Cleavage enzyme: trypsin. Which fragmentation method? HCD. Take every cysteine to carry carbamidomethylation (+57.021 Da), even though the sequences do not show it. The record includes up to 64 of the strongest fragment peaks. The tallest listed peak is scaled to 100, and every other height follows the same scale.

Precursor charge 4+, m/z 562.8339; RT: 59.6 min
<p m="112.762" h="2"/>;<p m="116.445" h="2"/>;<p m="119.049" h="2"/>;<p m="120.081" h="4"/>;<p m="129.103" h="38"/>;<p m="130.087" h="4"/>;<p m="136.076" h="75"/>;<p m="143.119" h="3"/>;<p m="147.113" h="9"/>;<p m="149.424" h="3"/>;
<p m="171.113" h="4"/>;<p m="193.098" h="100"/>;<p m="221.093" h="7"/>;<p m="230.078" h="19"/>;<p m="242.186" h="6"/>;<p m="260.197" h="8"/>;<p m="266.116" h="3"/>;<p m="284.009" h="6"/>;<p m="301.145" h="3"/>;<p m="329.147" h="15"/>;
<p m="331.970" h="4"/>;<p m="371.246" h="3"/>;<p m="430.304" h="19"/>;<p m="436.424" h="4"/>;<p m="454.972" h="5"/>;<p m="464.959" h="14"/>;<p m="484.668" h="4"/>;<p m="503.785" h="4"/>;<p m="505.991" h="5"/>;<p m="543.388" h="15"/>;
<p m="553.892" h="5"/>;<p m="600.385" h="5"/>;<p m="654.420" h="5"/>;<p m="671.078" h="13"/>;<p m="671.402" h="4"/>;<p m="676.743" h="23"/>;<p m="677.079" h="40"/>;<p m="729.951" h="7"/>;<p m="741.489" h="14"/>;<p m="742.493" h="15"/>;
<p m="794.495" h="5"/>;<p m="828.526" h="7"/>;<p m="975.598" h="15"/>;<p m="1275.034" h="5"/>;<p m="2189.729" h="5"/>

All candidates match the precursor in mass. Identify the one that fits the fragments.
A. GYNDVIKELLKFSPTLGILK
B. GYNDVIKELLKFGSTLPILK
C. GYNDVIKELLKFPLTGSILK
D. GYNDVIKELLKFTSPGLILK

A, which is GYNDVIKELLKFSPTLGILK. Matching the b and y ions to the spectrum gives 12 for A, 8 for B, 8 for C and 9 for D.

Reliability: 0.99
Ion assignments:
- y1, 147.113
- y2, 260.197
- y4, 430.304
- y5, 543.388
- y7, 741.489
- y7^2+, 371.246
- y8, 828.526
- y9, 975.598
- y13^2+, 729.951
- y16^3+, 600.385
- y18^3+, 676.743
- b2, 221.093
- y1-H2O, 129.103
- y1-NH3, 130.087
- y2-H2O, 242.186
- a2, 193.098
- LG-CO internal, 143.119
- LG internal, 171.113
- ND internal, 230.078
- NDV internal, 329.147
- imm(F), 120.081
- imm(Y), 136.076
- y18^3+ 13C, 677.079